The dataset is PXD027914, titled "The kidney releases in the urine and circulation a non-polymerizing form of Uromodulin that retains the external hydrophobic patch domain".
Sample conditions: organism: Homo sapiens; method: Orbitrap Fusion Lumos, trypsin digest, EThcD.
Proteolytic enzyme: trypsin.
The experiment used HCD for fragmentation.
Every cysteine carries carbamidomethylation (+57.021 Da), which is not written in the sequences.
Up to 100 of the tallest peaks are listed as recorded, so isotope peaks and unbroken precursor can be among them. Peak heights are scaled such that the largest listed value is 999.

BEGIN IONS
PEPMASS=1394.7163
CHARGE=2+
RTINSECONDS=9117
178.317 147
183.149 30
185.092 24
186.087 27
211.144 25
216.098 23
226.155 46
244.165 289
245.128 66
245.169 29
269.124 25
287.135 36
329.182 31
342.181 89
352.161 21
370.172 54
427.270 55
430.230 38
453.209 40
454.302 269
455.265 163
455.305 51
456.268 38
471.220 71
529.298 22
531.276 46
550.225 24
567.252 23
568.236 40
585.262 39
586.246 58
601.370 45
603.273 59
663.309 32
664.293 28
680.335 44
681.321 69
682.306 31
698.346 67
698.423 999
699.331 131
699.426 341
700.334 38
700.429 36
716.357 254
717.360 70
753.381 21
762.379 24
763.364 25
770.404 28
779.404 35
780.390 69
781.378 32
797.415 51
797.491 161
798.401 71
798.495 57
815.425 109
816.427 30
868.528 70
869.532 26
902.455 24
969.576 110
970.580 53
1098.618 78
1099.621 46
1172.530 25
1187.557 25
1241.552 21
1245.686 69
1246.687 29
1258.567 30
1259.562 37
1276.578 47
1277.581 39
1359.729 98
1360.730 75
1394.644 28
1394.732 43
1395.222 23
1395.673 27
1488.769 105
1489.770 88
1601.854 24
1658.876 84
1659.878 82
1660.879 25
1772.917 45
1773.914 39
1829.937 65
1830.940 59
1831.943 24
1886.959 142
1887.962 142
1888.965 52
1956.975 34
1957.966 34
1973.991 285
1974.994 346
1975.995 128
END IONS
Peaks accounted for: 244.165: y2 +PK, 454.302: y4 +PI, 601.370: y5 +F, 698.423: y6 +P, 797.491: y7 +V, 868.528: y8 +A, 969.576: y9 +T, 1098.618: y10 +E, 1245.686: y11 +F, 1359.729: y12 +N, 1488.769: y13 +E, 1601.854: y14 +L, 1658.876: y15 +G, 1772.917: y16 +N, 1829.937: y17 +G, 1886.959: y18 +G, 1973.991: y19 +S, 186.087: b2 +NA, 287.135: b3 +T, 603.273: b6 +TTN, 716.357: b7 +L, 815.425: b8 +V, 902.455: b9 +S, 1187.557: b13, 226.155: y2-H2O, 1956.975: y19-NH3, 269.124: b3-H2O, 370.172: b4-H2O, 471.220: b5-H2O, 585.262: b6-H2O, 586.246: b6-NH3, 698.346: b7-H2O, 699.331: b7-NH3, 797.415: b8-H2O, 798.401: b8-NH3, 183.149: internal PI-CO, 211.144: internal PI, 216.098: internal TN, 245.128: internal PF, 329.182: internal TNL, 342.181: internal PFP, 430.230: internal TTNL, 455.265: internal PFPI, 245.169: y2 13C, 455.305: y4 13C, 456.268: internal PFPI 13C, 699.426: y6 13C, 700.334: b7-NH3 13C, 700.429: y6 13C2, 717.360: b7 13C, 798.495: y7 13C, 816.427: b8 13C, 869.532: y8 13C, 970.580: y9 13C, 1099.621: y10 13C, 1246.687: y11 13C, 1360.730: y12 13C, 1489.770: y13 13C, 1659.878: y15 13C, 1660.879: y15 13C2, 1773.914: y16 13C, 1830.940: y17 13C, 1831.943: y17 13C2, 1887.962: y18 13C, 1888.965: y18 13C2, 1957.966: y19-NH3 13C, 1974.994: y19 13C, 1975.995: y19 13C2
Possible sequences:
1. NATTTNLVSGGNGLENFETAVPFPIPK (prob. 99%)
Modifications: none; Elemental formula: C124H194N32O41; Explained intensity: 84%; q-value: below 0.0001; Measured neutral mass: 2787.418 Da; Order not fixed by the main ion series: N1-A2, T4-N6, P24-I25, P26-K27